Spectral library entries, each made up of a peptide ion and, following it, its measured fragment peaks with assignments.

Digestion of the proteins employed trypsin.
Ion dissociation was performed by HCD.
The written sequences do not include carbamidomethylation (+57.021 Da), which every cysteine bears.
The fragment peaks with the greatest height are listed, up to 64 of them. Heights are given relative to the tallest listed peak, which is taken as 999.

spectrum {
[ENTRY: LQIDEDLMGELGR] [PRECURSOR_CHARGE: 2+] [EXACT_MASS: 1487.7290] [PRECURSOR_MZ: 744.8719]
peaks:
(147.11, 10) (175.12, 69)(y1) (196.14, 12) (197.13, 43) (201.12, 39)(ID-CO internal)
(208.10, 77) (214.15, 89)(a2) (215.11, 12)(y2-NH3) (215.14, 17) (225.12, 220)(b2-NH3)
(225.14, 12) (229.09, 34) (229.12, 49)(ID internal) (232.14, 77)(y2) (242.12, 17)
(242.13, 17) (242.15, 769)(b2) (242.18, 13) (245.08, 49)(DE internal) (310.22, 13)
(318.11, 12)(MGE internal) (328.20, 11)(y3-NH3) (339.17, 12) (340.15, 15)(IDE-H2O internal) (345.22, 122)(y3)
(355.24, 32)(b3) (357.18, 11)(QID internal) (358.16, 34)(IDE internal) (360.10, 65)(DED internal) (453.24, 11)(b4-NH3)
(470.26, 12)(b4) (473.19, 58)(IDED internal) (474.27, 36)(y4) (514.27, 13)(y5-NH3) (531.29, 267)(y5)
(541.25, 10) (584.22, 40) (586.28, 12) (587.28, 13) (662.33, 285)(y6)
(678.33, 10) (679.32, 84)(y12-H2O++) (696.31, 11) (697.30, 11)(b6-NH3) (714.33, 16)(b6)
(775.41, 375)(y7) (815.36, 13) (890.44, 233)(y8) (903.38, 12) (935.41, 12)
(1001.47, 52)(y9-H2O) (1019.48, 300)(y9) (1117.48, 16)(y10-NH3) (1134.51, 651)(y10) (1144.50, 18)
(1229.56, 13) (1247.59, 999)(y11) (1358.62, 117)(y12-NH3)
}
Assignment confidence: 0.99